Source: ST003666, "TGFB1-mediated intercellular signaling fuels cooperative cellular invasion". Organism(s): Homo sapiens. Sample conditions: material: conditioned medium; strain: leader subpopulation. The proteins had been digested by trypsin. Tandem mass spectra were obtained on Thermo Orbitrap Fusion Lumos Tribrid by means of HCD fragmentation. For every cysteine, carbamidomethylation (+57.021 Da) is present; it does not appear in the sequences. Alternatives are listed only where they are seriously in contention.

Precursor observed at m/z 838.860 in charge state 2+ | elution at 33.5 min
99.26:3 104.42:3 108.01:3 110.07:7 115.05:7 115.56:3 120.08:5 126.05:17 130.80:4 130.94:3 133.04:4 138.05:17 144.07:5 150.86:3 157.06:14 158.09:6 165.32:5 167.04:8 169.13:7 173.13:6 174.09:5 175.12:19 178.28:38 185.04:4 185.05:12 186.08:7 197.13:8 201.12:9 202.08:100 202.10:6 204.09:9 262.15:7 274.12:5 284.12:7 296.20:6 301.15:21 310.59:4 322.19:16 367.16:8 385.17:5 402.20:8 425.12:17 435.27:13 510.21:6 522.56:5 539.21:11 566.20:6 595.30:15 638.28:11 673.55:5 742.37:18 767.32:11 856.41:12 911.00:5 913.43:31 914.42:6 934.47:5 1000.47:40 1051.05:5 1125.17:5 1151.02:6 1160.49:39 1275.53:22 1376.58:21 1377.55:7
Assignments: {"120.08": "imm(F)", "133.04": "imm(C(cam))", "158.09": "y1-NH3", "173.13": "int. VT-CO", "174.09": "a2", "175.12": "y1", "185.05": "b2-NH3", "201.12": "int. VT", "202.08": "b2", "274.12": "int. CL", "284.12": "b3-NH3", "301.15": "b3", "322.19": "y2", "385.17": "b4-NH3", "402.20": "b4", "435.27": "y3", "595.30": "y4", "742.37": "y5", "856.41": "y6", "913.43": "y7", "1000.47": "y8", "1160.49": "y9", "1275.53": "y10", "1376.58": "y11"}
Call: SNVTDCSGNFCLFR (confident, 99%)
Modified residues: only the fixed ones | Chemical formula: C69H105N21O24S2 | Calculated mass: 1675.7083 Da | Intensity explained: 58% | Bond coverage: 12 of 13 | Protein's organism: Homo sapiens | Neutral mass: 1675.705 Da | Stretches of unproven order: S1-N2